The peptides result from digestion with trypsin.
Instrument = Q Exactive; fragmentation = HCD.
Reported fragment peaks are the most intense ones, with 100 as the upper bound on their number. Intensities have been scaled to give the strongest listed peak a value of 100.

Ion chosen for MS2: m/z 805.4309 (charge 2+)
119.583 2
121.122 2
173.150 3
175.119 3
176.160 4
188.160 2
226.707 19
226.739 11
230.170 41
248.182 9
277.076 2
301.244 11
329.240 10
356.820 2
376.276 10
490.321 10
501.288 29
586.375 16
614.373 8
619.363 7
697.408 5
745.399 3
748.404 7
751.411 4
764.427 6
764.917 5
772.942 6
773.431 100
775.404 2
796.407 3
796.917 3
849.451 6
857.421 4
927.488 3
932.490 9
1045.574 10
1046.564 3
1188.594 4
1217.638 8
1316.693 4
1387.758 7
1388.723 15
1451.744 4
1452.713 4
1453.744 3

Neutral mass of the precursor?
Evaluating 2 × (m/z − 1.00728) gives 1608.847 Da.

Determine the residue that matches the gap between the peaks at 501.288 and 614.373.
The step is 113.085; leucine or isoleucine (L/I) has residue mass 113.084 and matches it.

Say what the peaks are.
376.276: y1 | 490.321: y2 | 619.363: y3 | 748.404: y4 | 849.451: y5 | 329.240: b1 | 501.288: b3 | 614.373: b4 | 932.490: y6-CH4SO | 1045.574: y7-CH4SO | 1217.638: y9-CH4SO | 697.408: b5-CH4SO | 927.488: b7-CH4SO | 301.244: a1 | 586.375: a4 | 773.431: precursor-CH4SO 2+ | 796.917: precursor-NH3 2+ | 230.170: whole tag | 1046.564: y7-CH4SO iso1

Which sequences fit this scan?
  [+229.1629]-VGDIM[+15.9949]TEENK[+229.1629] (very likely)

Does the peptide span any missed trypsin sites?
Zero missed sites.

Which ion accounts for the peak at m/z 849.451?
Peak at m/z 849.451, assigned y5: the last 5 residues (TEENK), charge 1+.

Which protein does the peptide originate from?
CBS domain-containing protein CBSX3, mitochondrial (CBSX3, Q9LEV3), residues 132 to 141 (not unique: other genes encoding it, 2).